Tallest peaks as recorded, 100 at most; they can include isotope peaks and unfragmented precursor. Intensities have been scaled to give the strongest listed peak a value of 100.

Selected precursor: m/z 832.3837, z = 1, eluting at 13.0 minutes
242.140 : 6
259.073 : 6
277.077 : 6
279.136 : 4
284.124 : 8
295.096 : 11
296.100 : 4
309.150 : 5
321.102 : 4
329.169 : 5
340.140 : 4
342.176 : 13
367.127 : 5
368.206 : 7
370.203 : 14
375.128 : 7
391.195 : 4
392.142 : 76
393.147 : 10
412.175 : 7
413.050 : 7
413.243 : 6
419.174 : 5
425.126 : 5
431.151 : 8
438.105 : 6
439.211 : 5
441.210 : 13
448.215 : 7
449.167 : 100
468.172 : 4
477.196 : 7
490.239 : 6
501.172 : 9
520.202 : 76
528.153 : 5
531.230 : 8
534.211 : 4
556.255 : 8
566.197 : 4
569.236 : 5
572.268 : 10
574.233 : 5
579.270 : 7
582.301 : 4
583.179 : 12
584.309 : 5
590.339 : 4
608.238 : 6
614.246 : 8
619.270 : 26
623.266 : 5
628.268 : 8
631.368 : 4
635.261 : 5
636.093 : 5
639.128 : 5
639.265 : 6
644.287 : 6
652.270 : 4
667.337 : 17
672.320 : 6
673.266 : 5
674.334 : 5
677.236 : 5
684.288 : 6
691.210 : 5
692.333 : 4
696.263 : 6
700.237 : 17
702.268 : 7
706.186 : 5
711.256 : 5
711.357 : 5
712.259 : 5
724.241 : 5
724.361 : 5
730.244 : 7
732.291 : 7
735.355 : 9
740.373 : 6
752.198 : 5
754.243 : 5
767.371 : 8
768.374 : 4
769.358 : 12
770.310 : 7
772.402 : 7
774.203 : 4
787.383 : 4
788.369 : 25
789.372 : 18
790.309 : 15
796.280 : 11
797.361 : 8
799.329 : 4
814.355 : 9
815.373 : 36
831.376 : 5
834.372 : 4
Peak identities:
  295.096 y2 +EM(+15.99)
  392.142 y3 +P
  449.167 y4 +G
  520.202 y5 +A
  619.270 y6 +V
  667.337 b8
  431.151 y4-H2O
  768.374 precursor-CH4SO
  284.124 internal GPE
  296.100 y2 M+1
  393.147 y3 M+1
Assignment: AAAVAGPEM(+15.99) (0.99)
Mods: oxidation on M9; Formula: C34H57N9O13S; Theoretical neutral mass: 831.3797 Da; Precursor error: -3.9 ppm; Explained intensity: 35%; Backbone bonds with an ion: 6 of 8; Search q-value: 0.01; Protein: EGF-containing fibulin-like extracellular matrix protein 1 (EFEMP1, Q12805); Protein positions: 122-130; Observed mass: 831.376 Da

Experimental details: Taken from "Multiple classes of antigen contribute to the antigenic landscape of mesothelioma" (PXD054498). The biological source of the sample is Homo sapiens. The study maps the HLA class I immunopeptidome of mesothelioma to find candidate vaccine antigens such as cancer-testis antigens, endogenous retrovirus peptides and modified peptides. This deposit holds four pleural effusion cell samples, one per patient with epithelioid mesothelioma, each analysed once; there is no control group. The sample: material: pleural effusion cells; clinical group: epithelioid malignant pleural mesothelioma; extract: HLA class I peptides (W6/32 immunoprecipitation). Measurement was carried out with no protease digestion. The data come from Bruker Daltonics timsTOF series.